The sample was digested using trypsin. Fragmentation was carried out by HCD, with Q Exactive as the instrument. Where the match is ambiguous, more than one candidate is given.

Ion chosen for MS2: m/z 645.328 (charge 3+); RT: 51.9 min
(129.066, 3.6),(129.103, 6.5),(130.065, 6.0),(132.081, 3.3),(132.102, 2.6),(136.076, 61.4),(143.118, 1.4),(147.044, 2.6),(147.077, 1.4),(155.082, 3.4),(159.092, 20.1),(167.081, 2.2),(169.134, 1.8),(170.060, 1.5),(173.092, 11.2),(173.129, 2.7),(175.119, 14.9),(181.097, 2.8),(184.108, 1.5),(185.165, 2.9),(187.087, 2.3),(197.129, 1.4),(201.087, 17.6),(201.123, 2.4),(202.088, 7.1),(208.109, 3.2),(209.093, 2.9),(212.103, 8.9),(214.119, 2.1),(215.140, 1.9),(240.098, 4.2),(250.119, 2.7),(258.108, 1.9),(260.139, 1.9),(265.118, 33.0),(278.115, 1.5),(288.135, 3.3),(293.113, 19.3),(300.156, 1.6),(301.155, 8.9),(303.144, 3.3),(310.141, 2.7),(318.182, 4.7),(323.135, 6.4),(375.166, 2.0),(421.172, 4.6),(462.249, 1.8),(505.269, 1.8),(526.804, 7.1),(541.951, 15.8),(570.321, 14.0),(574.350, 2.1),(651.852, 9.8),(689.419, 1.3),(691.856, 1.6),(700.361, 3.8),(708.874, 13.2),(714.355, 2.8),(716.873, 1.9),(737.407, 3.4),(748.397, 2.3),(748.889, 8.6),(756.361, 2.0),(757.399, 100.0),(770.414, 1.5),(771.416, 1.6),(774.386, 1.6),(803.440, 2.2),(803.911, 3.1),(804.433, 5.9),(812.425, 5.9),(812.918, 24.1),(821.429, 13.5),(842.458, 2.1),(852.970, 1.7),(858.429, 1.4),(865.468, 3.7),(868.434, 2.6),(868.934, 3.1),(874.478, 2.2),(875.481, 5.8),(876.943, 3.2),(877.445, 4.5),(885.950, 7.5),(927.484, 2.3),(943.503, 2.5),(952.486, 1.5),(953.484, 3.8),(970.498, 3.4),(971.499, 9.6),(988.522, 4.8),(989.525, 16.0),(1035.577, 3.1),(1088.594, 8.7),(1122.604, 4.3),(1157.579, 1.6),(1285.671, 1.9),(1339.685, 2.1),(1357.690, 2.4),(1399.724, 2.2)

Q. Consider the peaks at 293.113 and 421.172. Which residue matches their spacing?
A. Subtraction gives 128.059, which matches the residue mass of glutamine (Q) (128.059).

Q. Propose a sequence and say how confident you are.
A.
  YEQPNYSGLQYFLRR | 99%

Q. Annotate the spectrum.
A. 175.119: y1, 526.804: y8(2+), 570.321: y9(2+), 651.852: y10(2+), 708.874: y11(2+), 757.399: y12(2+), 505.269: y12(3+), 821.429: y13(2+), 885.950: y14(2+), 293.113: b2, 421.172: b3, 574.350: y4-17, 737.407: y5-17, 865.468: y6-17, 1035.577: y8-17, 1122.604: y9-17, 1285.671: y10-17, 1399.724: y11-17, 700.361: y11-17(2+), 748.397: y12-18(2+), 748.889: y12-17(2+), 812.425: y13-18(2+), 812.918: y13-17(2+), 876.943: y14-18(2+), 877.445: y14-17(2+), 265.118: a2, 184.108: int PN-28, 212.103: int PN, 240.098: int EQ-18, 250.119: int NY-28, 258.108: int EQ, 278.115: int NY, 375.166: int PNY, 136.076: imm(Y)